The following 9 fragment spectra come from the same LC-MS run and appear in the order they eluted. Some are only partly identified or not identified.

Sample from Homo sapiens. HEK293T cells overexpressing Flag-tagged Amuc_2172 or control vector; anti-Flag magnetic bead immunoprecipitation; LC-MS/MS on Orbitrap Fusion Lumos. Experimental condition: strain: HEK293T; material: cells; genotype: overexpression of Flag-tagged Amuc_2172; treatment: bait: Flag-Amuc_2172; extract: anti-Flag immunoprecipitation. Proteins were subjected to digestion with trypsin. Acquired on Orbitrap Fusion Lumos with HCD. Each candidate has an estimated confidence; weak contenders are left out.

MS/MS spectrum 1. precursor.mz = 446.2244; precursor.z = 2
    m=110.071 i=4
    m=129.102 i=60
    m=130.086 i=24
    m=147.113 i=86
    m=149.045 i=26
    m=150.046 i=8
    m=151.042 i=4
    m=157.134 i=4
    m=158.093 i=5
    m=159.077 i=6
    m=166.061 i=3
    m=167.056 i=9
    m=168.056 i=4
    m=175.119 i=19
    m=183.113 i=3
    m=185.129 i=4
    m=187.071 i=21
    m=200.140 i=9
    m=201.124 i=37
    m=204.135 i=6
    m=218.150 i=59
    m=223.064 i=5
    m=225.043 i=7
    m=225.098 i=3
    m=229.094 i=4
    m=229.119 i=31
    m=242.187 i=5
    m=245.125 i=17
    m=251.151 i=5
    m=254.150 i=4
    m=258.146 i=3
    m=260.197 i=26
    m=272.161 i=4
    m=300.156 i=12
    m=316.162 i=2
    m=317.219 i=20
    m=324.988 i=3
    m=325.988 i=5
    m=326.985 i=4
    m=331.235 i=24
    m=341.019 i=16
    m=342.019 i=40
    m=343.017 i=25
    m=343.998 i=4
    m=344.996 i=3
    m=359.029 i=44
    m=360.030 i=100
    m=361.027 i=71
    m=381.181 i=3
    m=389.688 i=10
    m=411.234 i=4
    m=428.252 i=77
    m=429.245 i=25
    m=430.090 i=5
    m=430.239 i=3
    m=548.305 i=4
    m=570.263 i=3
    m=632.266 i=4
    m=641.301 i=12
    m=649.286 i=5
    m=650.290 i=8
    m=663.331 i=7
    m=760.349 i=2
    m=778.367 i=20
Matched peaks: 129.102 (y1-H2O); 130.086 (y1-NH3); 147.113 (y1); 201.124 (a2); 229.119 (b2); 548.305 (y5); 663.331 (y6); 760.349 (y7-H2O); 778.367 (y7)
Sequence: IDDGDKTK
ID confidence: 98%
Formula: C36H62N10O16; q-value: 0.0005; Organism: Homo sapiens

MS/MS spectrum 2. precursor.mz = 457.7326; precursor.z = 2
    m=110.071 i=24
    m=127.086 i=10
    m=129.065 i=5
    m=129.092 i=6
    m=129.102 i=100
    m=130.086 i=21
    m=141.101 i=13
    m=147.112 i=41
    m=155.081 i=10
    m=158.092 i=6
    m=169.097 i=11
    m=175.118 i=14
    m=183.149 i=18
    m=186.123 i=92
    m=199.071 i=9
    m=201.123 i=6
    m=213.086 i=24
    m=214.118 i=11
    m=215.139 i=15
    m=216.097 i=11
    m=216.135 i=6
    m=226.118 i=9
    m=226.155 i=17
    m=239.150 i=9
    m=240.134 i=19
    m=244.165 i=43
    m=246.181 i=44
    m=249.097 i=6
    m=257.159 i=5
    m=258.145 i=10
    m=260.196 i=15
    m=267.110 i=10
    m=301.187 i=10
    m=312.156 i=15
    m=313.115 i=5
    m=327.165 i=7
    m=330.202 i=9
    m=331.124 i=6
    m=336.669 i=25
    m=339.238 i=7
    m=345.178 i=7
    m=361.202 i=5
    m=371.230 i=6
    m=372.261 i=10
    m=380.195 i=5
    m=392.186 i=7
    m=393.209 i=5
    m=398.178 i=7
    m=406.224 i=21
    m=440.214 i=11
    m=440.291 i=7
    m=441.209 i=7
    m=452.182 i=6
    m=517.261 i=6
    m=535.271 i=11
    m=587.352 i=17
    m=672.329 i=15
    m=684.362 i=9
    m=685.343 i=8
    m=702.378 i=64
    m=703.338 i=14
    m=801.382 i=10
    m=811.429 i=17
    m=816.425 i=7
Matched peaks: 110.071 (imm(H)); 129.102 (y1-H2O); 130.086 (y1-NH3); 147.112 (y1); 215.139 (a2); 336.669 (y6++); 380.195 (b3); 392.186 (y7-H2O++); 406.224 (y4); 517.261 (y5-H2O); 535.271 (y5); 672.329 (y6); 801.382 (y7)
Sequence: IEHETGTK
ID confidence: 99%
Formula: C38H63N11O15; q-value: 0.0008; Organism: Homo sapiens

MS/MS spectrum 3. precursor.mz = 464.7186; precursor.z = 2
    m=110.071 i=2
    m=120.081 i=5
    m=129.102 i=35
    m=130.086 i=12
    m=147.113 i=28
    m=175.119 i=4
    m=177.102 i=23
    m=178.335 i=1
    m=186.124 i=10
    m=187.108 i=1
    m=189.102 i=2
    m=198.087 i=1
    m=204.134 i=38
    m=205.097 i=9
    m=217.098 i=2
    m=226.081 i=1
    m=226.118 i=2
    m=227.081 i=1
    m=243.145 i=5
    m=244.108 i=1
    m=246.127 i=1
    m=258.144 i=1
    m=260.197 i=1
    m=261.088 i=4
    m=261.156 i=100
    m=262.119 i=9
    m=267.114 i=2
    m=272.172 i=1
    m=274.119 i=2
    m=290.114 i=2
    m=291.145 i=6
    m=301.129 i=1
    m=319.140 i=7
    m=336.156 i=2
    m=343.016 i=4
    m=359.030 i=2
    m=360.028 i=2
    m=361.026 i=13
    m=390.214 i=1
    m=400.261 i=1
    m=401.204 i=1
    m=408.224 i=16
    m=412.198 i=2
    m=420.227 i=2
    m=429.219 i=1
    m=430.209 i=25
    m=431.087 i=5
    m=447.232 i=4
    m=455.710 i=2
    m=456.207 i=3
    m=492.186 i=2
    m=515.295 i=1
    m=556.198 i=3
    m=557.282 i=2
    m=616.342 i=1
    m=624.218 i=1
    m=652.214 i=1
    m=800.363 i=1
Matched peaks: 110.071 (imm(H)); 129.102 (y1-H2O); 130.086 (y1-NH3); 147.113 (y1); 226.081 (b2-NH3); 260.197 (y2); 420.227 (y3); 455.710 (precursor-H2O++); 456.207 (precursor-NH3++); 492.186 (b4-NH3); 557.282 (y4); 652.214 (b5-NH3)
Sequence: QNEHC(cam)LK
ID confidence: 90%
Formula: C37H61N13O13S; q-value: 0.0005; Organism: Homo sapiens

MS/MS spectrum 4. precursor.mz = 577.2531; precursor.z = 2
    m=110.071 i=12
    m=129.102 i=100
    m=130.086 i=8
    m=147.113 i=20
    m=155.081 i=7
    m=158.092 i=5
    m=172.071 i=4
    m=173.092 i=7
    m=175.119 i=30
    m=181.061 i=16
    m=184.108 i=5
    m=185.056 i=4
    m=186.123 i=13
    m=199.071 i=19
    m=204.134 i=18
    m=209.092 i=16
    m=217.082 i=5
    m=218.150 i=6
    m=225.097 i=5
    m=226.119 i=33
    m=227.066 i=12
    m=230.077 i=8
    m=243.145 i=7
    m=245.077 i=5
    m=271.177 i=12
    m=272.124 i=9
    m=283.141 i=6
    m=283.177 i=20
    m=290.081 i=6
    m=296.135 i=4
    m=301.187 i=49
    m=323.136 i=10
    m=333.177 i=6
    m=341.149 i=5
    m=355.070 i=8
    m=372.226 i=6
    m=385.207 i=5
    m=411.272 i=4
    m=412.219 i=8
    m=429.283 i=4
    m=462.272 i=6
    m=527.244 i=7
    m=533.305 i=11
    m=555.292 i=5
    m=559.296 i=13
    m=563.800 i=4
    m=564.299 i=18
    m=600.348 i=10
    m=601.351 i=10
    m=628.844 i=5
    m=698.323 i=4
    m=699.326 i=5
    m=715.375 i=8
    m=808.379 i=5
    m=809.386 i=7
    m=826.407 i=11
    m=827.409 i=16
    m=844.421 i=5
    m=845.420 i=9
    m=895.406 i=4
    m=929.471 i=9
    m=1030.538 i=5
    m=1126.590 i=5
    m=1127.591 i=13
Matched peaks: 129.102 (y1-H2O); 130.086 (y1-NH3); 147.113 (y1); 172.071 (b2); 333.177 (y3); 808.379 (y8); 895.406 (y9)
Sequence: NGSSSDSSVGEK
ID confidence: 90%
Formula: C43H72N14O23; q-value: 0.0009; Organism: Homo sapiens

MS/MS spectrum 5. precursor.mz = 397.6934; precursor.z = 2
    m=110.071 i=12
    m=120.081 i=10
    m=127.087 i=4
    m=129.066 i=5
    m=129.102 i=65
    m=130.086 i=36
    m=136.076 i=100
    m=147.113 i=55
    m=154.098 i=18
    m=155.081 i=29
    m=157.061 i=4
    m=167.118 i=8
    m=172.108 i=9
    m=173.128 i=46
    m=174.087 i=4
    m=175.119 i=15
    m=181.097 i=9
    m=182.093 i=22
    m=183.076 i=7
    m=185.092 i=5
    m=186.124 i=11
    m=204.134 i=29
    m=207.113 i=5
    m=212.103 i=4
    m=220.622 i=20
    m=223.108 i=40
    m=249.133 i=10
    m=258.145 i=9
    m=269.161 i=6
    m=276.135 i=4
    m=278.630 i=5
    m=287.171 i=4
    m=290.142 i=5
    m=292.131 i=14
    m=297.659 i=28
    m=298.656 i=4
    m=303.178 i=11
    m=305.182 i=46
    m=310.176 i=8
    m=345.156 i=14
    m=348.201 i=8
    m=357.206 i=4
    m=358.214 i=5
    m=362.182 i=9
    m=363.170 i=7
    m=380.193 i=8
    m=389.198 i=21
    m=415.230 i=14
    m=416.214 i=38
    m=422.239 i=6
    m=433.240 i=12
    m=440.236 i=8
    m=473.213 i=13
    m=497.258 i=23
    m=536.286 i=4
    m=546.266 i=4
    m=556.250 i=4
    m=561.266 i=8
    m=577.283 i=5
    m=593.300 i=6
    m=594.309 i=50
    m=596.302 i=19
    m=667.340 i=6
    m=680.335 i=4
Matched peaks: 120.081 (imm(F)); 129.102 (y1-H2O); 130.086 (y1-NH3); 147.113 (y1); 174.087 (a2); 258.145 (y2-NH3); 422.239 (y3); 536.286 (y4); 593.300 (y5); 680.335 (y6)
Sequence: NSGNFQK
ID confidence: 90%
Formula: C33H51N11O12; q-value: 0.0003; Organism: Homo sapiens

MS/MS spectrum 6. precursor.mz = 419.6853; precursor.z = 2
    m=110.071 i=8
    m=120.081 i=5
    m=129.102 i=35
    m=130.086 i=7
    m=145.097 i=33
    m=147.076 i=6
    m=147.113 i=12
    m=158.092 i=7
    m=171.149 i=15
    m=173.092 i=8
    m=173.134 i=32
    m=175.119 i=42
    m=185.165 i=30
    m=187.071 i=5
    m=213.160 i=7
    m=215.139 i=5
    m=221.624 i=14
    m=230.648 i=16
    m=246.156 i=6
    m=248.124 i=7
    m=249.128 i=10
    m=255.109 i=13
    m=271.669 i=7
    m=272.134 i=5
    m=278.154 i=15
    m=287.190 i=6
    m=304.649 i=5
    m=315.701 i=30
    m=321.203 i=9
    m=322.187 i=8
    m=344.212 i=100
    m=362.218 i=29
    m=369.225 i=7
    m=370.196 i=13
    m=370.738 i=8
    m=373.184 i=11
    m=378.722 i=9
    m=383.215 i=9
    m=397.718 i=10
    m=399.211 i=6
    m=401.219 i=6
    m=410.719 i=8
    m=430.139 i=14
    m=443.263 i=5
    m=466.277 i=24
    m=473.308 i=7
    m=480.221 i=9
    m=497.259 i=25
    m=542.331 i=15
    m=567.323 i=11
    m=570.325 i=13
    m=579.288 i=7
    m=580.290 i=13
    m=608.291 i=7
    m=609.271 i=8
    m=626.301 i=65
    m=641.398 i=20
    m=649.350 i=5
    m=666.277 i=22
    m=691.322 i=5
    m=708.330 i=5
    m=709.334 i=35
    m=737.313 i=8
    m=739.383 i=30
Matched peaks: 129.102 (y1-H2O); 130.086 (y1-NH3); 145.097 (a2); 147.113 (y1); 173.092 (b2); 278.154 (y2); 666.277 (y6); 737.313 (y7)
Sequence: TAGESDMK
ID confidence: 90%
Formula: C32H55N9O15S; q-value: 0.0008; Organism: Homo sapiens

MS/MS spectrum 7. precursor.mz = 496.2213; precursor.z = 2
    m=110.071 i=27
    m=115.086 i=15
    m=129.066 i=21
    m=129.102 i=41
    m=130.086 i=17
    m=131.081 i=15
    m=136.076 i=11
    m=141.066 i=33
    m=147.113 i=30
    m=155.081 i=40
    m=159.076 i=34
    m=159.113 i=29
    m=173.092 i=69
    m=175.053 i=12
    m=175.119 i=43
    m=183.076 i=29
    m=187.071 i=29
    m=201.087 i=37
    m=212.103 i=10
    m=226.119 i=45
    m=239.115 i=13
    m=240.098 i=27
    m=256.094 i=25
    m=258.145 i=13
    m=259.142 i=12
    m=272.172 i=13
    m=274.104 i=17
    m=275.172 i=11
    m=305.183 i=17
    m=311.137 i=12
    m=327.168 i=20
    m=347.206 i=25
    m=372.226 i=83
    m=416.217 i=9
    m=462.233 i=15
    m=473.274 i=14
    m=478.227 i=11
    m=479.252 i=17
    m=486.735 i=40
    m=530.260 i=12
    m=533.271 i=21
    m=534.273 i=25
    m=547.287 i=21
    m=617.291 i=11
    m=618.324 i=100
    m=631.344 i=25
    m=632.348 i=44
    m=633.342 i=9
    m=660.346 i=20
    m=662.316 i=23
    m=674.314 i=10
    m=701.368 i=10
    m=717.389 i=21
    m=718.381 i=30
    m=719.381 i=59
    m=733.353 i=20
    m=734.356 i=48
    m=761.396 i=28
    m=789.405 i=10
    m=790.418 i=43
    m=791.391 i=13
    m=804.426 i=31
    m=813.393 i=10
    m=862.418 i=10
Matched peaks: 173.092 (a2); 175.119 (y1); 183.076 (b2-H2O); 201.087 (b2); 272.172 (y2); 530.260 (y4); 617.291 (y5)
Sequence: EASSSEEPR
ID confidence: 90%
Formula: C38H62N12O19; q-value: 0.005; Organism: Homo sapiens
Probably co-isolated: ADSVANQGTK (2+, m/z 495.75): 147.113 (y1); 187.071 (b2); 274.104 (b3); 305.183 (y3); 547.287 (y5); 618.324 (y6); 717.389 (y7); 804.426 (y8)

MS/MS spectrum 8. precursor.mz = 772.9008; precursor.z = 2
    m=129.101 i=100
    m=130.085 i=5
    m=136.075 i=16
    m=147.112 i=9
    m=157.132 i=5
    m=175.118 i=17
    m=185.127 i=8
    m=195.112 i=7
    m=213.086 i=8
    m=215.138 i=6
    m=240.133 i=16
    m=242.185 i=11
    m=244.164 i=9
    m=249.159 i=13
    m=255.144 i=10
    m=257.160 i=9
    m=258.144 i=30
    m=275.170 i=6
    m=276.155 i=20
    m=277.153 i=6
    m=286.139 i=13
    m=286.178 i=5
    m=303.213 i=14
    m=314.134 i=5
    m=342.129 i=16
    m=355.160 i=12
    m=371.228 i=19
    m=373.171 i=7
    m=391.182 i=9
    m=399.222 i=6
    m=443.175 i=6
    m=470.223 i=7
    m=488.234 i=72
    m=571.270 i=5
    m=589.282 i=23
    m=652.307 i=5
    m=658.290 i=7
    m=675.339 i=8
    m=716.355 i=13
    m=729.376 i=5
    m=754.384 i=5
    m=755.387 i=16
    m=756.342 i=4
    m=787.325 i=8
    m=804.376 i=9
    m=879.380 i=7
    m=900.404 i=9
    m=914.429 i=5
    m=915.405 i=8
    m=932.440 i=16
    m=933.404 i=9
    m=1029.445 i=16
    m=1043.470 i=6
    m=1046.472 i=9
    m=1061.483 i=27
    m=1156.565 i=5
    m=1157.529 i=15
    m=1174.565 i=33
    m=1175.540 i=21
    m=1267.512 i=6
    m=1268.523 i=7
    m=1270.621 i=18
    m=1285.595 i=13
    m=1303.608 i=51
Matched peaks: 129.101 (y1-H2O); 130.085 (y1-NH3); 147.112 (y1); 242.185 (b2); 257.160 (y2-H2O); 258.144 (y2-NH3); 275.170 (y2); 371.228 (b3); 373.171 (y3-NH3); 652.307 (y10++); 675.339 (y5); 716.355 (y11++); 804.376 (y6); 914.429 (y7-H2O); 915.405 (y7-NH3); 932.440 (y7); 1043.470 (y8-H2O); 1061.483 (y8); 1156.565 (y9-H2O); 1157.529 (y9-NH3); 1174.565 (y9); 1270.621 (b10); 1285.595 (y10-H2O); 1303.608 (y10)
Sequence: IKELEQEREDQK
ID confidence: 99%
Formula: C64H109N19O25; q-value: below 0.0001; Organism: Homo sapiens

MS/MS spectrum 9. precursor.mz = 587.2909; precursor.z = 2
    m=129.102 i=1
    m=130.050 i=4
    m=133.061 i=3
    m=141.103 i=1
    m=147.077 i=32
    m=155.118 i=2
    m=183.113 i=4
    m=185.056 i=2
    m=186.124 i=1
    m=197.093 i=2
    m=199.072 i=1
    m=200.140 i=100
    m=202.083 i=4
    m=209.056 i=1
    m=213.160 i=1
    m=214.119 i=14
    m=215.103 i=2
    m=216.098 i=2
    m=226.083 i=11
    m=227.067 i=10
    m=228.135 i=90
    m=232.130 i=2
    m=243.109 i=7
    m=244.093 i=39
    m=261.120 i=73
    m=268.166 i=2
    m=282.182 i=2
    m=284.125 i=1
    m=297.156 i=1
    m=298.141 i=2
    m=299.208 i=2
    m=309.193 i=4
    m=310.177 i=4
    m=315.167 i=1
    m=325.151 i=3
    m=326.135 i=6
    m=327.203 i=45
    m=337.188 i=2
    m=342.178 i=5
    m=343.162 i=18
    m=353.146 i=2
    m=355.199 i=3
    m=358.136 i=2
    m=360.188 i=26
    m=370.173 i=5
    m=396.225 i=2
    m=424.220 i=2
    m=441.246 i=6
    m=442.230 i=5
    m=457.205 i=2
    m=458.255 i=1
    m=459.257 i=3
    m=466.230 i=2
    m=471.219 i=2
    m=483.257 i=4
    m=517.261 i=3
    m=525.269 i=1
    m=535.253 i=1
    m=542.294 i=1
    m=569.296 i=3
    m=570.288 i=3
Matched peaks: 129.102 (y1-H2O); 186.124 (y2-H2O); 199.072 (b2-NH3); 216.098 (b2); 517.261 (y5)
Sequence: NTAELQPESGK
ID confidence: 60%